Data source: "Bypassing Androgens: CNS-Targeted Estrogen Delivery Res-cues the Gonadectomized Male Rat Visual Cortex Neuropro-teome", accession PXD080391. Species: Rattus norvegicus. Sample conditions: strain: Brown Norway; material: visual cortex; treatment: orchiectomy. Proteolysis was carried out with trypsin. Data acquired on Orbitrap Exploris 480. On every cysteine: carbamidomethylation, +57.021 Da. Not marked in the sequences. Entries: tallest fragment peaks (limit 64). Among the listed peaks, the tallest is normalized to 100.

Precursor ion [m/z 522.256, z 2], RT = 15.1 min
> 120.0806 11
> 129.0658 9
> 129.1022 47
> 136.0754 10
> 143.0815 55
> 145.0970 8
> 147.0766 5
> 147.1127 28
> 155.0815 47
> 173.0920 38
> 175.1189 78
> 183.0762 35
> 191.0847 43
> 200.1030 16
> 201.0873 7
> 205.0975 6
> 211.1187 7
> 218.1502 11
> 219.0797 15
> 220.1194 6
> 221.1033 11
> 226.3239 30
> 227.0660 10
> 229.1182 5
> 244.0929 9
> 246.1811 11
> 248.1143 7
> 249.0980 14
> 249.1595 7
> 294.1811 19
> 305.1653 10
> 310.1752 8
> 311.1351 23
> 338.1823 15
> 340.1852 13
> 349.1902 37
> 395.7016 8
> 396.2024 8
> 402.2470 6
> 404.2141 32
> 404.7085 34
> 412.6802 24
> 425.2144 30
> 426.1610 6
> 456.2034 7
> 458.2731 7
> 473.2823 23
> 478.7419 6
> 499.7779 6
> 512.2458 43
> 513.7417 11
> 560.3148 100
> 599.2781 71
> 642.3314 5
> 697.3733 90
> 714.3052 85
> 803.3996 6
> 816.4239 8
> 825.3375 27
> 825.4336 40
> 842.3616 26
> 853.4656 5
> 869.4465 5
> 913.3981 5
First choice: SMQHSANLR, probability 0.99
Mods: none | Molecular formula: C41H70N16O14S | Species: Rattus norvegicus
Labelled peaks:
> 120.0806 11 = ?
> 129.0658 9 = ?
> 129.1022 47 = ?
> 136.0754 10 = ?
> 143.0815 55 = ?
> 145.0970 8 = ?
> 147.0766 5 = ?
> 147.1127 28 = ?
> 155.0815 47 = ?
> 173.0920 38 = ?
> 175.1189 78 = y1
> 183.0762 35 = ?
> 191.0847 43 = a2
> 200.1030 16 = ?
> 201.0873 7 = ?
> 205.0975 6 = ?
> 211.1187 7 = ?
> 218.1502 11 = ?
> 219.0797 15 = b2
> 220.1194 6 = ?
> 221.1033 11 = ?
> 226.3239 30 = ?
> 227.0660 10 = ?
> 229.1182 5 = ?
> 244.0929 9 = ?
> 246.1811 11 = ?
> 248.1143 7 = ?
> 249.0980 14 = ?
> 249.1595 7 = ?
> 294.1811 19 = ?
> 305.1653 10 = ?
> 310.1752 8 = ?
> 311.1351 23 = ?
> 338.1823 15 = ?
> 340.1852 13 = y6-18^2
> 349.1902 37 = y6^2
> 395.7016 8 = ?
> 396.2024 8 = ?
> 402.2470 6 = y3
> 404.2141 32 = y7-18^2
> 404.7085 34 = y7-17^2
> 412.6802 24 = ?
> 425.2144 30 = ?
> 426.1610 6 = ?
> 456.2034 7 = ?
> 458.2731 7 = ?
> 473.2823 23 = y4
> 478.7419 6 = y8^2
> 499.7779 6 = ?
> 512.2458 43 = ?
> 513.7417 11 = p-17^2
> 560.3148 100 = y5
> 599.2781 71 = ?
> 642.3314 5 = ?
> 697.3733 90 = y6
> 714.3052 85 = ?
> 803.3996 6 = ?
> 816.4239 8 = ?
> 825.3375 27 = ?
> 825.4336 40 = y7
> 842.3616 26 = ?
> 853.4656 5 = ?
> 869.4465 5 = ?
> 913.3981 5 = ?
Likely also present: EAQDSSSYR, 2+, precursor 521.73. Ions: b2 (201.0873), y2 (338.1823), y3 (425.2144), y4 (512.2458), y5 (599.2781), y6 (714.3052), y7 (842.3616), y8 (913.3981)